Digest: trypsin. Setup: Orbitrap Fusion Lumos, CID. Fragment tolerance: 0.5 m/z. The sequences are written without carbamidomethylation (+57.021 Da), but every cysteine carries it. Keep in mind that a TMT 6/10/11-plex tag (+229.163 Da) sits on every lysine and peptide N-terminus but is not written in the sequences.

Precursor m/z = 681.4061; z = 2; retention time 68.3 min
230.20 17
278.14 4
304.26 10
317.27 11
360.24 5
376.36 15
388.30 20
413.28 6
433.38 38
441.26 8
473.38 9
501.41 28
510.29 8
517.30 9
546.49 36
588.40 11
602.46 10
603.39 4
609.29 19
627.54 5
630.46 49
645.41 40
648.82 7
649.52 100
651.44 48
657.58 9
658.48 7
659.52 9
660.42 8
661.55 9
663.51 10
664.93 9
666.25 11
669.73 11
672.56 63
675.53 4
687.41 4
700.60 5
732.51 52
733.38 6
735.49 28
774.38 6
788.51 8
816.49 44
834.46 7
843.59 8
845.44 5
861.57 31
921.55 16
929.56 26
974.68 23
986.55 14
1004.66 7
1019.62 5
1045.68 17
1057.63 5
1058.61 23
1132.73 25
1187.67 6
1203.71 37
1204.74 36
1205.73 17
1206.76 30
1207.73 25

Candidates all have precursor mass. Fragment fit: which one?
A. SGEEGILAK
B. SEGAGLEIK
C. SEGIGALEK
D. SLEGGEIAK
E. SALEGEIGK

The answer is E.

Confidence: confident
Fragment ions:
317.27,b1
360.24,a2
376.36,y1
388.30,b2
433.38,y2
473.38,a3
501.41,b3
546.49,y3
602.46,a4
630.46,b4
657.58,y4-H2O
672.56,prec-H2O++
675.53,y4
687.41,b5
732.51,y5
733.38,y5 13C
788.51,a6
816.49,b6
843.59,y6-H2O
861.57,y6
929.56,b7
974.68,y7
986.55,b8
1045.68,y8